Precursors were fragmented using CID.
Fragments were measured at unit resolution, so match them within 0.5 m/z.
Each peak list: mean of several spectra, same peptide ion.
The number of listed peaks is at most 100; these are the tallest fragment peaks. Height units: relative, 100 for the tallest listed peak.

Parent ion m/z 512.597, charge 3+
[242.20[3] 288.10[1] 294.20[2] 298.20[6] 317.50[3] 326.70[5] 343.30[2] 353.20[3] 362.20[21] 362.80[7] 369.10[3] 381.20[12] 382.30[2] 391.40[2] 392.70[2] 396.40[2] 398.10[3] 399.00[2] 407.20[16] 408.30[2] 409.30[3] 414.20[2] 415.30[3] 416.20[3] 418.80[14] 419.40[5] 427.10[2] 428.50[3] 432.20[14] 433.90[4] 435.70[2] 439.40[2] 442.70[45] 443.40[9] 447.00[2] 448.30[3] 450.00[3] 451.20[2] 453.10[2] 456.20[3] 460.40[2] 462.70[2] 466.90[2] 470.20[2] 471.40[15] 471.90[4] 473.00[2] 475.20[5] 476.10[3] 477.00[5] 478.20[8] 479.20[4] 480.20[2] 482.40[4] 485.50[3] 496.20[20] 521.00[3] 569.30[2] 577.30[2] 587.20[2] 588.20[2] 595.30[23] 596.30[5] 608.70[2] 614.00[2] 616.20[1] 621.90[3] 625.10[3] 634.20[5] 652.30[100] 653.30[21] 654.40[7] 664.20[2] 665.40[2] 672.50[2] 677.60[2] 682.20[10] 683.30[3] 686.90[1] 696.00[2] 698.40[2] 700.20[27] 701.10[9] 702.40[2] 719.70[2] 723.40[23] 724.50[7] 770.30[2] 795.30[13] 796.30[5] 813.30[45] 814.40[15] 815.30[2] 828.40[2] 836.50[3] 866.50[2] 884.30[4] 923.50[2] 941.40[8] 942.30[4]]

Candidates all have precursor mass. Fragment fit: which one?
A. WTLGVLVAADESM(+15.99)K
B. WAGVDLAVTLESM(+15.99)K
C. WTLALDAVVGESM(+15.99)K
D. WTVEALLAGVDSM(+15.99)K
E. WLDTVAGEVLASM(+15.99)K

Candidate D: WTVEALLAGVDSM(+15.99)K.

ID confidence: 99%
What each peak is: 362.20 (y7 2+) | 381.20 (y3) | 382.30 (y3 isotope) | 407.20 (b7 2+) | 418.80 (y8 2+) | 442.70 (b8 2+) | 471.40 (b9 2+) | 478.20 (y4-H2O) | 496.20 (y4) | 595.30 (y5) | 596.30 (y5 isotope) | 652.30 (y6) | 653.30 (y6 isotope) | 723.40 (y7) | 724.50 (y7 isotope) | 813.30 (b7) | 814.40 (b7 isotope) | 836.50 (y8) | 866.50 (b8-H2O) | 923.50 (b9-H2O) | 941.40 (b9) | 942.30 (b9 isotope)